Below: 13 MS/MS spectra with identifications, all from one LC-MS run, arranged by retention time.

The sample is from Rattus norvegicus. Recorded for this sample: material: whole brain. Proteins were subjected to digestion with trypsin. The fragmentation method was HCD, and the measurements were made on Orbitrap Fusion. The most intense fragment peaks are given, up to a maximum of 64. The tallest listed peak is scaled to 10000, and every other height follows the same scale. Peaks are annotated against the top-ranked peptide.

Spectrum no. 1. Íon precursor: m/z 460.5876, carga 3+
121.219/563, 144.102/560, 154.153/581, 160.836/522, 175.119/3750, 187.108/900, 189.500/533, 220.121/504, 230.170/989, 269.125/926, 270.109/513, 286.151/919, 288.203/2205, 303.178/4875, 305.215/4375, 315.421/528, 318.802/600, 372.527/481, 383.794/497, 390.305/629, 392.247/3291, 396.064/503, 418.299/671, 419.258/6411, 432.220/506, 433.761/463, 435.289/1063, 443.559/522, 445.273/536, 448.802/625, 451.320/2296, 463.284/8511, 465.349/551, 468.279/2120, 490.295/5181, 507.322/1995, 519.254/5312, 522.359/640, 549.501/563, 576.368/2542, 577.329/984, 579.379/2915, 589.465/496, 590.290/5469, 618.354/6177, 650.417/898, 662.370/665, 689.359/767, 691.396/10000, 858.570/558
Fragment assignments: 175.119 [y1 +R] | 303.178 [y2 +Q] | 432.220 [y3 +E] | 519.254 [y4 +S] | 590.290 [y5 +A] | 689.359 [y6 +V] | 392.247 [b1 +[TMTpro]-S] | 463.284 [b2 +A] | 576.368 [b3 +L] | 691.396 [b4 +D] | 286.151 [y2-NH3] | 445.273 [b2-H2O] | 435.289 [a2] | 305.215 [cleaved tag]
Suggested sequence: [TMTpro]-SALDVASEQR
Estimated confidence: 99%
Other possibilities: none in contention
Modified residues: a TMTpro tag on the N-terminus; Source protein: SET binding factor 1 (Sbf1, M0RAP5); Taxon: Rattus norvegicus

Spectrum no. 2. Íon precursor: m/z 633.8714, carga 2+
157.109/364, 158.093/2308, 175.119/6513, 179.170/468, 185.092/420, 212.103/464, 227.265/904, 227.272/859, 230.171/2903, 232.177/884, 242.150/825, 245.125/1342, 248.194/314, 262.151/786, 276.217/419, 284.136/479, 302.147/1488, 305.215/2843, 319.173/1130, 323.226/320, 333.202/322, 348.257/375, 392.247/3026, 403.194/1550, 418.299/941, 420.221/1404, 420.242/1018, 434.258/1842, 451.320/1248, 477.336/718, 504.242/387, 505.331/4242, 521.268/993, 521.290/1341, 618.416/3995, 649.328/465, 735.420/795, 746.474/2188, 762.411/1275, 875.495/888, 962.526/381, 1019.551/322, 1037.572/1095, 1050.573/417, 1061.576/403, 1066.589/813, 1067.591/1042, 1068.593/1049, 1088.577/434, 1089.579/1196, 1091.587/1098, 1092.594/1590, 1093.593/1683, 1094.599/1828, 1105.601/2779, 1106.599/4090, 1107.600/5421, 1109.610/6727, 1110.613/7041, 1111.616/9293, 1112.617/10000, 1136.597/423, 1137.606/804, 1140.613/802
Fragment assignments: 175.119 [y1 +R] | 262.151 [y2 +S] | 319.173 [y3 +G] | 420.221 [y4 +T] | 521.268 [y5 +T] | 649.328 [y6 +Q] | 762.411 [y7 +L] | 875.495 [y8 +L] | 392.247 [b1 +[TMTpro]-S] | 505.331 [b2 +L] | 618.416 [b3 +L] | 746.474 [b4 +Q] | 157.109 [y1-H2O] | 158.093 [y1-NH3] | 245.125 [y2-NH3] | 302.147 [y3-NH3] | 403.194 [y4-NH3] | 504.242 [y5-NH3] | 477.336 [a2] | 305.215 [cleaved tag]
Suggested sequence: [TMTpro]-SLLQTTGSR
Estimated confidence: 99%
Other possibilities: none in contention
Modified residues: a TMTpro tag on the N-terminus; Source protein: DDHD domain containing 1 (Ddhd1, A0A8I5ZSB2); Taxon: Rattus norvegicus

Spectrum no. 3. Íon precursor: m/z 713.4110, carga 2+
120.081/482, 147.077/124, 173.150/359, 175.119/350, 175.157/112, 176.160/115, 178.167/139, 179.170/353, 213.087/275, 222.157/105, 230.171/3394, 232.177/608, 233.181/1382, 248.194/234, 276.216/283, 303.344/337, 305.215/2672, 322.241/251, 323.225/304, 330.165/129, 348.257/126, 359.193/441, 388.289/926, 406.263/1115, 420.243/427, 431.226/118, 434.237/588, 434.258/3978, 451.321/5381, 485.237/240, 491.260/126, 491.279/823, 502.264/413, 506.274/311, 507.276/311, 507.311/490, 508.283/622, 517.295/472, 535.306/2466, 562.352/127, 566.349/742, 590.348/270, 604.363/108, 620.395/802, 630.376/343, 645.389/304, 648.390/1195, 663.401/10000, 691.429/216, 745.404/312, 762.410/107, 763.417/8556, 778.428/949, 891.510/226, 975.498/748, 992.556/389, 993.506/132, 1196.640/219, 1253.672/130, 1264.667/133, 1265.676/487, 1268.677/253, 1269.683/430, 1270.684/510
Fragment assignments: 451.321 [y1 +K[TMTpro]] | 566.349 [y2 +D] | 663.401 [y3 +P] | 778.428 [y4 +D] | 891.510 [y5 +L] | 992.556 [y6 +T] | 434.258 [b1 +[TMTpro]-E] | 535.306 [b2 +T] | 648.390 [b3 +L] | 763.417 [b4 +D] | 975.498 [b6 +PD] | 645.389 [y3-H2O] | 517.295 [b2-H2O] | 630.376 [b3-H2O] | 745.404 [b4-H2O] | 406.263 [a1] | 507.311 [a2] | 620.395 [a3] | 213.087 [internal DP] | 330.165 [internal TLD] | 305.215 [cleaved tag]
Suggested sequence: [TMTpro]-ETLDPDK[TMTpro]
Estimated confidence: 99%
Other possibilities: none in contention
Modified residues: a TMTpro tag on the N-terminus and a TMTpro tag on K7; Source protein: Zinc finger protein 346 (Zfp346, A0A0G2K7Z1); Taxon: Rattus norvegicus

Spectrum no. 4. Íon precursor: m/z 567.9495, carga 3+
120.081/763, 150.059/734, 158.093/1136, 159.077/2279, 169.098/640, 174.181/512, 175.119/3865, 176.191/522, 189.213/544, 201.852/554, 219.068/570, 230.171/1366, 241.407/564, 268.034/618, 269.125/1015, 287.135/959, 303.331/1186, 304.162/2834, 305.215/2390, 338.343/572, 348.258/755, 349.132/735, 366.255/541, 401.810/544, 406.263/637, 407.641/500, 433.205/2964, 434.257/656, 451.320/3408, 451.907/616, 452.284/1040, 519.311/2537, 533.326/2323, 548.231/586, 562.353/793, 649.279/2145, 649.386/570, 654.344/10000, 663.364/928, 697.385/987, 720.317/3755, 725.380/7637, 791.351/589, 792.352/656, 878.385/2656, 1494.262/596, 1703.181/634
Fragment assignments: 175.119 [y1 +R] | 304.162 [y2 +E] | 433.205 [y3 +E] | 548.231 [y4 +D] | 649.279 [y5 +T] | 720.317 [y6 +A] | 791.351 [y7 +A] | 878.385 [y8 +S] | 452.284 [b1 +[TMTpro]-F] | 654.344 [b3 +SD] | 725.380 [b4 +A] | 158.093 [y1-NH3] | 287.135 [y2-NH3] | 697.385 [a4] | 159.077 [internal SA] | 120.081 [immonium F] | 305.215 [cleaved tag]
Suggested sequence: [TMTpro]-FSDAVSAATDEER
Estimated confidence: 99%
Other possibilities: none in contention
Modified residues: a TMTpro tag on the N-terminus

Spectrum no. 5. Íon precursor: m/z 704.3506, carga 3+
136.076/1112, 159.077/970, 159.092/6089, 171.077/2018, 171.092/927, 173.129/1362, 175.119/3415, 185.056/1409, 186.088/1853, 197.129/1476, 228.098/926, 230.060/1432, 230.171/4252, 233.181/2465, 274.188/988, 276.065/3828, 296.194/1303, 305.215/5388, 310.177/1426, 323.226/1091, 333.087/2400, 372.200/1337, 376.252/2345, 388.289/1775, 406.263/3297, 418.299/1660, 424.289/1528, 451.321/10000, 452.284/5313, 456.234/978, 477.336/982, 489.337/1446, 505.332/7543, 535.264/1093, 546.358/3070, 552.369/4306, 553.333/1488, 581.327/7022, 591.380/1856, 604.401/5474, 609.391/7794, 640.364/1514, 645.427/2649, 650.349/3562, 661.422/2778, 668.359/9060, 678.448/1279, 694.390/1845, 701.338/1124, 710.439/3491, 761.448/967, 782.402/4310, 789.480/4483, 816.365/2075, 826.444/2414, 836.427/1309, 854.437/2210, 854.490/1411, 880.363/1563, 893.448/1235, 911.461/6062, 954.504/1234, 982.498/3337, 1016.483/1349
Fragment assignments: 451.321 [y1 +K[TMTpro]] | 552.369 [y2 +T] | 609.391 [y3 +G] | 710.439 [y4 +T] | 854.490 [y6 +GS] | 452.284 [b1 +[TMTpro]-F] | 581.327 [b2 +E] | 668.359 [b3 +S] | 854.437 [b4 +W] | 911.461 [b5 +G] | 982.498 [b6 +A] | 591.380 [y3-H2O] | 296.194 [y3-H2O^2] | 650.349 [b3-H2O] | 836.427 [b4-H2O] | 893.448 [b5-H2O] | 424.289 [a1] | 553.333 [a2] | 640.364 [a3] | 826.444 [a4] | 954.504 [a6] | 159.077 [internal TG] | 276.065 [internal C[Carbamidomethyl]D] | 333.087 [internal C[Carbamidomethyl]DG] | 159.092 [immonium W] | 305.215 [cleaved tag]
Suggested sequence: [TMTpro]-FESWGAC[Carbamidomethyl]DGSTGTK[TMTpro]
Estimated confidence: 99%
Other possibilities: none in contention
Modified residues: a TMTpro tag on the N-terminus, carbamidomethylation on C7 and a TMTpro tag on K14; Source protein: Midkine (Mdk, Q9R1S9); Taxon: Rattus norvegicus

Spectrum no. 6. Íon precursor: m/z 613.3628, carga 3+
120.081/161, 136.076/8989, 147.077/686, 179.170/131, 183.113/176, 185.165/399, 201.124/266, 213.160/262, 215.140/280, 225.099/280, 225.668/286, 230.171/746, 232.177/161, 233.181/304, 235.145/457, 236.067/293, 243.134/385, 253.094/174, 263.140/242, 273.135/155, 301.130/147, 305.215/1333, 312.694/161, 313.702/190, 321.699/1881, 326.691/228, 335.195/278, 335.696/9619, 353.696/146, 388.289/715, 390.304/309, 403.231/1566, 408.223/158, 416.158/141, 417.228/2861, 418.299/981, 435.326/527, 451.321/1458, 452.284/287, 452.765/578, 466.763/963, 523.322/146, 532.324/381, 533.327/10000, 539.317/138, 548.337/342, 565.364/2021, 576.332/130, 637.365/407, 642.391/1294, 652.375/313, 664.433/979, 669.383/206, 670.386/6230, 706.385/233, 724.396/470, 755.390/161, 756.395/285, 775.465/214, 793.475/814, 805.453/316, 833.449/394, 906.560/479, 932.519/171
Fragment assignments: 451.321 [y1 +K[TMTpro]] | 565.364 [y2 +N] | 664.433 [y3 +V] | 793.475 [y4 +E] | 906.560 [y5 +I] | 418.299 [b1 +[TMTpro]-I] | 533.327 [b2 +D] | 670.386 [b3 +H] | 335.696 [b3^2] | 833.449 [b4 +Y] | 417.228 [b4^2] | 932.519 [b5 +V] | 466.763 [b5^2] | 637.365 [b8^2 +IEV] | 548.337 [y2-NH3] | 775.465 [y4-H2O] | 576.332 [y7-NH3^2] | 652.375 [b3-H2O] | 326.691 [b3-H2O^2] | 408.223 [b4-H2O^2] | 390.304 [a1] | 642.391 [a3] | 805.453 [a4] | 185.165 [internal VI-CO] | 213.160 [internal VI] | 215.140 [internal IE-CO] | 225.099 [internal DH-CO] | 235.145 [internal YV-CO] | 243.134 [internal IE] | 253.094 [internal DH] | 263.140 [internal YV] | 273.135 [internal HY-CO] | 301.130 [internal HY] | 416.158 [internal DHY] | 136.076 [immonium Y] | 305.215 [cleaved tag]
Suggested sequence: [TMTpro]-IDHYVIEVNK[TMTpro]
Estimated confidence: 99%
Other possibilities: none in contention
Modified residues: a TMTpro tag on the N-terminus and a TMTpro tag on K10; Source protein: Rabenosyn, RAB effector (Rbsn, D3ZL11); Taxon: Rattus norvegicus

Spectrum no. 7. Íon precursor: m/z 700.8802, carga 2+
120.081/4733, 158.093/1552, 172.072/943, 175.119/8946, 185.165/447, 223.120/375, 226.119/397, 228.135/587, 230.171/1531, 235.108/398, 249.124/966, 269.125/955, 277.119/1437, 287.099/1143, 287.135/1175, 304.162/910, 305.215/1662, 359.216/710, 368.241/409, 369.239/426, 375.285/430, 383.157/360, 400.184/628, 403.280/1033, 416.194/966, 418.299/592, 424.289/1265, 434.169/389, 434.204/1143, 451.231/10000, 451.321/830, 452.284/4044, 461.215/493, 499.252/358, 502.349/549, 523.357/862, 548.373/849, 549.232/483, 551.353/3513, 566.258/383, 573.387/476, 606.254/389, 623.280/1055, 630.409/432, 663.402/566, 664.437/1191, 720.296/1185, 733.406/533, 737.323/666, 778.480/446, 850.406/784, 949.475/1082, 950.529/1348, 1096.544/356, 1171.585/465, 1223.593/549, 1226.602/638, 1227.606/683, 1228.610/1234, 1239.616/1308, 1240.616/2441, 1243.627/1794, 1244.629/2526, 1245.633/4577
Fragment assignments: 175.119 [y1 +R] | 304.162 [y2 +E] | 451.231 [y3 +F] | 566.258 [y4 +D] | 623.280 [y5 +G] | 737.323 [y6 +N] | 850.406 [y7 +L] | 949.475 [y8 +V] | 452.284 [b1 +[TMTpro]-F] | 551.353 [b2 +V] | 664.437 [b3 +L] | 778.480 [b4 +N] | 950.529 [b6 +GD] | 158.093 [y1-NH3] | 287.135 [y2-NH3] | 434.204 [y3-NH3] | 549.232 [y4-NH3] | 606.254 [y5-NH3] | 720.296 [y6-NH3] | 424.289 [a1] | 523.357 [a2] | 172.072 [internal NG] | 228.135 [internal LN] | 249.124 [internal FE-CO] | 277.119 [internal FE] | 287.099 [internal NGD] | 400.184 [internal LNGD] | 434.169 [internal NGDF] | 120.081 [immonium F] | 305.215 [cleaved tag]
Suggested sequence: [TMTpro]-FVLNGDFER
Estimated confidence: 99%
Other possibilities: none in contention
Modified residues: a TMTpro tag on the N-terminus; Source protein: Contactin-associated protein 1 (Cntnap1, P97846); Taxon: Rattus norvegicus

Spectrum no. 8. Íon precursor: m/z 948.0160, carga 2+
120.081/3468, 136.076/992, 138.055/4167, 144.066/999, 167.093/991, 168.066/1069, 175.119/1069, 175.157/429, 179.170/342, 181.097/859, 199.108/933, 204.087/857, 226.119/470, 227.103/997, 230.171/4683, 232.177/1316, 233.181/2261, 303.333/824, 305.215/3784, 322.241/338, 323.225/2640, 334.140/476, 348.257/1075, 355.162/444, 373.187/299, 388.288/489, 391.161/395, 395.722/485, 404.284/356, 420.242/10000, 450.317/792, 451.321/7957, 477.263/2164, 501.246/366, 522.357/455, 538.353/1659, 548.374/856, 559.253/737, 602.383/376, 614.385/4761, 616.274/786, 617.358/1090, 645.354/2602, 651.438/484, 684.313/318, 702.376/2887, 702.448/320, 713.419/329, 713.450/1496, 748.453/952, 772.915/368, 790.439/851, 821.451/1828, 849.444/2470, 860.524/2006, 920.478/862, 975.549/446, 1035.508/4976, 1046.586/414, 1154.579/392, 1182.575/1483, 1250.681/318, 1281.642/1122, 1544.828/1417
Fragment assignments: 451.321 [y1 +K[TMTpro]] | 614.385 [y2 +Y] | 713.450 [y3 +V] | 860.524 [y4 +F] | 975.549 [y5 +D] | 1046.586 [y6 +A] | 1250.681 [y8 +GF] | 420.242 [b1 +[TMTpro]-D] | 477.263 [b2 +G] | 645.354 [b4 +PA] | 702.376 [b5 +G] | 849.444 [b6 +F] | 920.478 [b7 +A] | 1035.508 [b8 +D] | 1182.575 [b9 +F] | 1281.642 [b10 +V] | 617.358 [a4] | 821.451 [a6] | 1154.579 [a9] | 226.119 [internal GPA] | 334.140 [internal FAD] | 373.187 [internal PAGF] | 391.161 [internal GFAD] | 559.253 [internal PAGFAD] | 120.081 [immonium F] | 136.076 [immonium Y] | 305.215 [cleaved tag]
Suggested sequence: [TMTpro]-DGPAGFADFVYK[TMTpro]
Estimated confidence: 99%
Other possibilities: none in contention
Modified residues: a TMTpro tag on the N-terminus and a TMTpro tag on K12; Source protein: Exportin-T (Xpot, A0A8I5ZT11); Taxon: Rattus norvegicus

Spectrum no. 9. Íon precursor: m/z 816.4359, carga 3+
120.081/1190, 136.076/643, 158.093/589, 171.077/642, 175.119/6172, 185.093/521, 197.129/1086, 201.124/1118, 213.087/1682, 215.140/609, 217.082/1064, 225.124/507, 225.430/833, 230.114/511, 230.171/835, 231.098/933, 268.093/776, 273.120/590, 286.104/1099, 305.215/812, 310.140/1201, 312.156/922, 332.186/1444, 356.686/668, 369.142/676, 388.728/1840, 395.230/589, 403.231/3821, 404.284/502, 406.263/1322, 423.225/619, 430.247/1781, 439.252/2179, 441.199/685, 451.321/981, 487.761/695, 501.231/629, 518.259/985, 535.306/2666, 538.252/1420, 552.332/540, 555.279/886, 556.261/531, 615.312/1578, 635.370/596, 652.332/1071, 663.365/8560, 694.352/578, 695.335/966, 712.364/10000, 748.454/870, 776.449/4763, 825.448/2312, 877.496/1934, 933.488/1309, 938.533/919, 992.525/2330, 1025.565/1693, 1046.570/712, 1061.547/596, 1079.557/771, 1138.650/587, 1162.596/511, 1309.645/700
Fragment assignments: 175.119 [y1 +R] | 403.231 [y3 +ID] | 518.259 [y4 +D] | 615.312 [y5 +P] | 712.364 [y6 +P] | 356.686 [y6^2] | 825.448 [y7 +L] | 938.533 [y8 +L] | 1025.565 [y9 +S] | 1138.650 [y10 +I] | 406.263 [b1 +[TMTpro]-T] | 535.306 [b2 +E] | 663.365 [b3 +Q] | 776.449 [b4 +L] | 877.496 [b5 +T] | 992.525 [b6 +D] | 1079.557 [b7 +S] | 1309.645 [b9 +TE] | 158.093 [y1-NH3] | 273.120 [y2-NH3] | 501.231 [y4-NH3] | 694.352 [y6-H2O] | 695.335 [y6-NH3] | 1061.547 [b7-H2O] | 1162.596 [b8-H2O] | 635.370 [a3] | 748.454 [a4] | 185.093 [internal PD-CO] | 197.129 [internal LT-H2O] | 201.124 [internal IS] | 213.087 [internal PD] | 215.140 [internal LT] | 217.082 [internal TD] | 231.098 [internal TE] | 310.140 [internal PPD] | 423.225 [internal LPPD] | 441.199 [internal PDID] | 538.252 [internal PPDID] | 305.215 [cleaved tag]
Suggested sequence: [TMTpro]-TEQLTDSTEISLLPPDIDR
Estimated confidence: 99%
Other possibilities: none in contention
Modified residues: a TMTpro tag on the N-terminus; Source protein: Glycerol-3-phosphate dehydrogenase, mitochondrial (Gpd2, P35571); Taxon: Rattus norvegicus

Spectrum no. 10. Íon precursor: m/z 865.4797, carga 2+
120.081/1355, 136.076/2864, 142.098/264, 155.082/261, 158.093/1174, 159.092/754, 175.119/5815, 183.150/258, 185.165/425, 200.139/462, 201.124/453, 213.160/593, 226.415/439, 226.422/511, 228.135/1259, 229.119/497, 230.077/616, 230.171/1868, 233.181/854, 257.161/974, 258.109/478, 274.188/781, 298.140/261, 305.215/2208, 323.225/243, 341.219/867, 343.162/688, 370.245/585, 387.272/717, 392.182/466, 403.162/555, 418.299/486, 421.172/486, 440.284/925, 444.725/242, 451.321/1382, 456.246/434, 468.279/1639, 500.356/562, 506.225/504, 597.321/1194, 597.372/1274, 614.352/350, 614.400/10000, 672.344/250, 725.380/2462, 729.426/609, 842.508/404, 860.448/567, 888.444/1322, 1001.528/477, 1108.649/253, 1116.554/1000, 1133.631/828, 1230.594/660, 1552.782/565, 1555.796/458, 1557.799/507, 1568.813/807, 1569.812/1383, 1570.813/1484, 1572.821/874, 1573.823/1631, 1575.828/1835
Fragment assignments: 175.119 [y1 +R] | 274.188 [y2 +V] | 387.272 [y3 +L] | 500.356 [y4 +L] | 614.400 [y5 +N] | 729.426 [y6 +D] | 842.508 [y7 +L] | 1133.631 [y9 +QY] | 468.279 [b1 +[TMTpro]-Y] | 597.321 [b2 +E] | 725.380 [b3 +Q] | 888.444 [b4 +Y] | 1001.528 [b5 +L] | 1116.554 [b6 +D] | 1230.594 [b7 +N] | 158.093 [y1-NH3] | 257.161 [y2-NH3] | 370.245 [y3-NH3] | 597.372 [y5-NH3] | 440.284 [a1] | 860.448 [a4] | 185.165 [internal LV-CO] | 200.139 [internal NL-CO] | 201.124 [internal LD-CO] | 213.160 [internal LV] | 228.135 [internal NL] | 229.119 [internal LD] | 230.077 [internal DN] | 258.109 [internal EQ] | 341.219 [internal NLL] | 343.162 [internal LDN] | 392.182 [internal YLD] | 403.162 [internal EQY-H2O] | 421.172 [internal EQY] | 456.246 [internal LDNL] | 506.225 [internal YLDN] | 136.076 [immonium Y] | 305.215 [cleaved tag]
Suggested sequence: [TMTpro]-YEQYLDNLLVR
Estimated confidence: 99%
Other possibilities: none in contention
Modified residues: a TMTpro tag on the N-terminus

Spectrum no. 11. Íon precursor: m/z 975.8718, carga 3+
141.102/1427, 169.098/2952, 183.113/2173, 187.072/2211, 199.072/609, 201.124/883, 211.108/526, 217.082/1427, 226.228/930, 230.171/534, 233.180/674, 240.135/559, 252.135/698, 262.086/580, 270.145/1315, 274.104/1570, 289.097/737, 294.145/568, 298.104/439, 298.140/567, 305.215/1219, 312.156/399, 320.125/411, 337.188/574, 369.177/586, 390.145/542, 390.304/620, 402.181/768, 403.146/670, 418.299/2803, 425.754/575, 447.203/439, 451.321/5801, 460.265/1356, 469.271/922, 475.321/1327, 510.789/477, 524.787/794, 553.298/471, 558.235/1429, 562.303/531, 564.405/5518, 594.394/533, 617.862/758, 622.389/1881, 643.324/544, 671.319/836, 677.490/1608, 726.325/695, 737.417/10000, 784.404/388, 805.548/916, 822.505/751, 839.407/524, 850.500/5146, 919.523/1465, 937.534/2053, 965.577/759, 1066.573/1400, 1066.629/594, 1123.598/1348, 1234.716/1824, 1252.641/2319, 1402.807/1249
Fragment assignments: 451.321 [y1 +K[TMTpro]] | 564.405 [y2 +L] | 677.490 [y3 +I] | 805.548 [y4 +Q] | 965.577 [y5 +C[Carbamidomethyl]] | 1066.629 [y6 +T] | 1234.716 [y8 +PA] | 617.862 [y8^2] | 1402.807 [y10 +PA] | 418.299 [b1 +[TMTpro]-L] | 475.321 [b2 +G] | 622.389 [b3 +F] | 737.417 [b4 +D] | 850.500 [b5 +I] | 937.534 [b6 +S] | 1066.573 [b7 +E] | 1123.598 [b8 +G] | 1252.641 [b9 +E] | 919.523 [b6-H2O] | 390.304 [a1] | 594.394 [a3] | 822.505 [a5] | 141.102 [internal AP-CO] | 169.098 [internal AP] | 183.113 [internal IS-H2O] | 187.072 [internal EG] | 199.072 [internal SE-H2O] | 201.124 [internal IS] | 217.082 [internal SE] | 240.135 [internal APA] | 252.135 [internal TAP-H2O] | 262.086 [internal TC[Carbamidomethyl]] | 270.145 [internal TAP] | 274.104 [internal SEG] | 289.097 [internal C[Carbamidomethyl]Q] | 320.125 [internal GFD] | 337.188 [internal APAP] | 390.145 [internal TC[Carbamidomethyl]Q] | 402.181 [internal C[Carbamidomethyl]QI] | 403.146 [internal SEGE] | 558.235 [internal PATC[Carbamidomethyl]Q] | 671.319 [internal PATC[Carbamidomethyl]QI] | 305.215 [cleaved tag]
Suggested sequence: [TMTpro]-LGFDISEGEVTAPAPATC[Carbamidomethyl]QILK[TMTpro]
Estimated confidence: 99%
Other possibilities: none in contention
Modified residues: a TMTpro tag on the N-terminus, carbamidomethylation on C18 and a TMTpro tag on K22

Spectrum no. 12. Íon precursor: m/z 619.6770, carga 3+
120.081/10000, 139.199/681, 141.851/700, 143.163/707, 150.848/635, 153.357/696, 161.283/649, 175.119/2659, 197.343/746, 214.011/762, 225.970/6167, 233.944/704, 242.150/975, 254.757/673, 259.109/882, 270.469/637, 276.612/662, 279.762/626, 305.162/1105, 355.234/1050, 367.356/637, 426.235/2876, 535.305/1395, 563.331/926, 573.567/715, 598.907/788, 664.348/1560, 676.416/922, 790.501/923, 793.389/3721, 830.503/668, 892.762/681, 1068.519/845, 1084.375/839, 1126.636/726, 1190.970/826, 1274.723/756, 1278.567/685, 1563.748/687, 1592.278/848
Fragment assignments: 175.119 [y1 +R] | 563.331 [y4 +QIF] | 676.416 [y5 +L] | 535.305 [b2 +[TMTpro]-TE] | 664.348 [b3 +E] | 793.389 [b4 +E] | 1068.519 [b6 +FQ] | 305.162 [y2-NH3] | 242.150 [internal QL] | 355.234 [internal QLL] | 120.081 [immonium F]
Suggested sequence: [TMTpro]-TEEEFQLLQIFR
Estimated confidence: 99%
Other possibilities: none in contention
Modified residues: a TMTpro tag on the N-terminus; Source protein: NLR family member X1 (Nlrx1, Q5FVQ8); Taxon: Rattus norvegicus

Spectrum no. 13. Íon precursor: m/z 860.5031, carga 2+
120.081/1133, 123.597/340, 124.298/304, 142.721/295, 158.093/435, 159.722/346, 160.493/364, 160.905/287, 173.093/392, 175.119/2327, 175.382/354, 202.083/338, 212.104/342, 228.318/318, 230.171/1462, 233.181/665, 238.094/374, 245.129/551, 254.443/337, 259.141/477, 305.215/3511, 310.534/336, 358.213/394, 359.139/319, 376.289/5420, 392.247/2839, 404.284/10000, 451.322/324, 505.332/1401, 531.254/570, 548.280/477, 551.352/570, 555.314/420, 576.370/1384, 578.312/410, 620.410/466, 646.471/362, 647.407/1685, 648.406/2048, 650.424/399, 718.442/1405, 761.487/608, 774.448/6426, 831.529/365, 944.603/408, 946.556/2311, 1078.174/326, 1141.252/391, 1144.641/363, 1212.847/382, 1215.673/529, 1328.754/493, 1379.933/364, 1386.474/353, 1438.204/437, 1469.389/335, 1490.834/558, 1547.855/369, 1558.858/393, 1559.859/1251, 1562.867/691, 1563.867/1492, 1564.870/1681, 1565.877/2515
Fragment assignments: 175.119 [y1 +R] | 548.280 [y5] | 774.448 [y7 +IL] | 1144.641 [y11] | 1215.673 [y12 +A] | 1328.754 [y13 +L] | 392.247 [b1 +[TMTpro]-S] | 505.332 [b2 +L] | 576.370 [b3 +A] | 647.407 [b4 +A] | 718.442 [b5 +A] | 831.529 [b6 +L] | 946.556 [b7 +D] | 158.093 [y1-NH3] | 259.141 [y2-NH3] | 531.254 [y5-NH3] | 305.215 [cleaved tag]
Suggested sequence: [TMTpro]-SLAAALDILNSATR
Estimated confidence: 99%
Other possibilities: none in contention
Modified residues: a TMTpro tag on the N-terminus; Source protein: F-box only protein 30 (Fbxo30, Q5XI67); Taxon: Rattus norvegicus